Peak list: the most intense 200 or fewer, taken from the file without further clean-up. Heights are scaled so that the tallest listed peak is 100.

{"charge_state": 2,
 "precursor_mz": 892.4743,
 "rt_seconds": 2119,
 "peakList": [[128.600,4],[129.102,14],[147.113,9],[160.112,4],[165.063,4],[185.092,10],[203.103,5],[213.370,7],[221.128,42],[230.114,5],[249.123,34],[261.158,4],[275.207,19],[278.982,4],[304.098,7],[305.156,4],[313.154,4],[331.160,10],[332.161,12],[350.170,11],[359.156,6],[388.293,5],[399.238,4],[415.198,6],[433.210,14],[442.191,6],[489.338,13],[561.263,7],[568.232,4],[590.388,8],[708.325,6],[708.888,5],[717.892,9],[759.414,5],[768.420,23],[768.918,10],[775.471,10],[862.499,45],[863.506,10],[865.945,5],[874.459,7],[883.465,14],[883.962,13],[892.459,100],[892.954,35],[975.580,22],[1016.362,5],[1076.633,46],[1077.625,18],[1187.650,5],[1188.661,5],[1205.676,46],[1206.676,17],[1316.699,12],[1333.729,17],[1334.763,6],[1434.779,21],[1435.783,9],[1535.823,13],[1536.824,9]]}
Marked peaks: 147.113 y1+ +K | 275.207 y2+ +K | 388.293 y3+ +I | 489.338 y4+ +T | 590.388 y5+ +T | 775.471 y7+ +NA | 862.499 y8+ +S | 975.580 y9+ +L | 1076.633 y10+ +T | 1205.676 y11+ +E | 1333.729 y12+ +Q | 1434.779 y13+ +T | 717.892 y13++ | 1535.823 y14+ +T | 768.420 y14++ | 249.123 b2+ +TF | 350.170 b3+ +T | 708.325 b6+ +TQE | 129.102 y1-H2O+ | 1187.650 y11-H2O+ | 1316.699 y12-NH3+ | 708.888 y13-H2O++ | 759.414 y14-H2O++ | 332.161 b3-H2O+ | 433.210 b4-H2O+ | 561.263 b5-H2O+ | 221.128 a2+ | 883.465 parent-H2O++ | 185.092 int(TT-H2O) | 203.103 int(TT) | 230.114 int(TQ) | 331.160 int(TTQ) | 359.156 int(TQE) | 768.918 y14++ M+1 | 863.506 y8+ M+1 | 883.962 parent-H2O++ M+1 | 1188.661 y11-H2O+ M+1 | 1206.676 y11+ M+1 | 1435.783 y13+ M+1 | 1536.824 y14+ M+1
Ranking: {"TFTTQETLSNATTIKK": "99%"}
Mods: none | Formula: C77H130N20O28 | Mass error: -1.3 ppm | Explained intensity: 71% | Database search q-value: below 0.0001 | Neutral mass: 1782.934 Da

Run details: Source species: Maribacter sp. MAR_2009_72. Sample details: strain: MAR_2009_72 (DSM 29384); material: cells; medium: HaHa_100V with 0.3 g/L casamino acids; treatment: galactose; dose: 2 g/L; time: harvest at OD600 0.25. Digestion enzyme: trypsin. Run on Q Exactive HF, fragmented with HCD.